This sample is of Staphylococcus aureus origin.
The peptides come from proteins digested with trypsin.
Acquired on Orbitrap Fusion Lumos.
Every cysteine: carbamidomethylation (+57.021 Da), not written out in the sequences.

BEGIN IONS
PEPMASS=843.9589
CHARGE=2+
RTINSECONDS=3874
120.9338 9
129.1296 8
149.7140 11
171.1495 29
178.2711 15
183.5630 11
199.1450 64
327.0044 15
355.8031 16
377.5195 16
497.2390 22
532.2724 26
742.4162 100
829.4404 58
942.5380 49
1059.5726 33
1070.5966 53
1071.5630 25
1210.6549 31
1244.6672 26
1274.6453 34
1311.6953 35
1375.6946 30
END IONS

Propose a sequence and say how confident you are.
VVITGM[Oxidation]GALSPIGNDVK, probability 99%

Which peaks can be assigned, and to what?
742.4162	y(7)
199.1450	b(2)
829.4404	y(8)
1070.5966	y(11)
942.5380	y(9)
1311.6953	y(14)-CH4SO
1274.6453	y(13)
1210.6549	y(13)-CH4SO
1375.6946	y(14)
171.1495	a(2)
532.2724	y(5)
497.2390	int. PIGND

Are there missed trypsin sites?
No.